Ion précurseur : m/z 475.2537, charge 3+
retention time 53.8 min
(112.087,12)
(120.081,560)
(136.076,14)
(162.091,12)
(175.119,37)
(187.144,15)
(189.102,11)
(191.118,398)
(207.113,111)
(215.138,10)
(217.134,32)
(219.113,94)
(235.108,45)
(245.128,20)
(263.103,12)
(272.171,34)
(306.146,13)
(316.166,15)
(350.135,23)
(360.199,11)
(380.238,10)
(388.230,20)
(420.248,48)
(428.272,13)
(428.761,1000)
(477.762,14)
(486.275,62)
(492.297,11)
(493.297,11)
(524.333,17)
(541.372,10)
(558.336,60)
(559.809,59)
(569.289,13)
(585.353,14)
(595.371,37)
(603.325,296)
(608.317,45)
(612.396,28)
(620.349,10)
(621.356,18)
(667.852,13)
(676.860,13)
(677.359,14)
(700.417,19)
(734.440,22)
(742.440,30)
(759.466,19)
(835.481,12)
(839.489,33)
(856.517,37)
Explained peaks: 175.119 [y1 +R]; 272.171 [y2 +P]; 428.272 [y3 +R]; 612.396 [y5 +AI]; 759.466 [y6 +F]; 380.238 [y6 2+]; 856.517 [y7 +P]; 428.761 [y7 2+]; 486.275 [y8 2+ +D]; 559.809 [y9 2+ +F]; 603.325 [y10 2+ +S]; 676.860 [y11 2+ +F]; 219.113 [b2 +AF]; 306.146 [b3 +S]; 524.333 [y4-NH3]; 595.371 [y5-NH3]; 742.440 [y6-NH3]; 839.489 [y7-NH3]; 420.248 [y7-NH3 2+]; 477.762 [y8-NH3 2+]; 667.852 [y11-H2O 2+]; 191.118 [a2]; 207.113 [int FS-CO]; 217.134 [int PF-CO]; 235.108 [int FS]; 245.128 [int PF]; 263.103 [int FD]; 316.166 [int PFA]; 350.135 [int SFD]; 585.353 [int PFAIR]; 112.087 [R-NH3 immonium]; 120.081 [F immonium]; 677.359 [y11 2+ isotope]
Potential peptides:
#1 AFSFDPFAIRPR: 0.99
Mods: none
Intensity explained: 91%
Cleavages seen: 10 of 11
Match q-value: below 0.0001
Order not shown by the fragments: A8-I9

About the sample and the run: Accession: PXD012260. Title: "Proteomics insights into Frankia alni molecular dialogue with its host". The specimen is from Frankia alni ACN14a. The sample: strain: ACN14a. Cleavage enzyme: trypsin. The experiment used Q Exactive as its mass spectrometer.